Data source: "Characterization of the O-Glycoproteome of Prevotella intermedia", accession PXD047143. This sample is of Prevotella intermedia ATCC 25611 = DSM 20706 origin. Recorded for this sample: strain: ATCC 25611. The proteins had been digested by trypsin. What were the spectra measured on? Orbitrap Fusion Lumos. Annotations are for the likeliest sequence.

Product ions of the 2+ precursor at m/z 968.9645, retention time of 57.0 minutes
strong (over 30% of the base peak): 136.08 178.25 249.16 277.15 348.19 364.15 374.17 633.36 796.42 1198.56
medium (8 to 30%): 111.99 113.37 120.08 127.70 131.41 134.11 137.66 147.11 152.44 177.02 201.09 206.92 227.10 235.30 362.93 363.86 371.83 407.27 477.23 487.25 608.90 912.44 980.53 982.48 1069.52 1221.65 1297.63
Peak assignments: y1+ +K 147.11, y3+ +FI 407.27, y5+ +PE 633.36, y6+ +Y 796.42, y8+ +AD 982.48, y9+ +S 1069.52, y10+ +E 1198.56, y11+ +V 1297.63, b2+ +YL 277.15, b3+ +A 348.19, b4+ +E 477.23, a2+ 249.16, int. AE 201.09, int. PE 227.10, int. AEY 364.15, int. PEF 374.17, int. PEFI 487.25, imm. F 120.08, imm. Y 136.08
Putative peptide: YLAEYVESADYPEFIK (99%)
Modifications: none
Elemental formula: C92H129N17O29
Calculated monoisotopic mass: 1935.9142 Da
Precursor error: +0.1 ppm
Matched intensity: 72%
Bonds covered: 11 of 15
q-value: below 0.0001
Stretches of unproven order: Y1-L2, A9-D10, P12-E13, F14-I15